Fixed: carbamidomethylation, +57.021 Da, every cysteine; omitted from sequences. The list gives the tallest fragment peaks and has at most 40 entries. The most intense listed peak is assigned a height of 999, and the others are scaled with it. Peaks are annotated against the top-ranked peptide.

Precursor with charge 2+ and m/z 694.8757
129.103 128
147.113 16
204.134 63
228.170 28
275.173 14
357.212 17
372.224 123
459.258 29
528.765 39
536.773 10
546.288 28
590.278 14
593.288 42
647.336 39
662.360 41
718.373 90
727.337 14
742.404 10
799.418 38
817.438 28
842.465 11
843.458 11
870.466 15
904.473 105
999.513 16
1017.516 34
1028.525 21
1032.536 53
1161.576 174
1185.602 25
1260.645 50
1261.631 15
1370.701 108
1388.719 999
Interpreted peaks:
- y1 +K, 147.113
- y2 +G, 204.134
- y3 +A, 275.173
- y4 +P, 372.224
- y5 +S, 459.258
- y6 +S, 546.288
- y7 +T, 647.336
- y8 +A, 718.373
- y9 +V, 817.438
- y10 +S, 904.473
- y11 +Q, 1032.536
- y12 +E, 1161.576
- y13 +V, 1260.645
- b2 +KV, 228.170
- b3 +E, 357.212
- b7, 742.404
- b8 +T, 843.458
- b10 +SS, 1017.516
- b12 +PA, 1185.602
- y1-H2O, 129.103
- b10-H2O, 999.513
Rank 1: KVEQSVATSSPAGK
Confidence: 99%
Modifications: none | Precursor mass error: +4.4 ppm | Matched intensity: 44% | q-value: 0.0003 | Measured neutral mass: 1387.737 Da

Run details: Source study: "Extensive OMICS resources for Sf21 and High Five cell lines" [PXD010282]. Species in the dataset: Spodoptera frugiperda and Trichoplusia ni. Sample conditions: strain: High Five; material: cells; extract: tryptic peptides, high pH reversed-phase prefractionated; method: MaxQuant Andromeda peak list, HCD FTMS. Peptides were generated by digestion with trypsin. Fragment m/z values are singly charged equivalents where a charge could be assigned, and as recorded otherwise.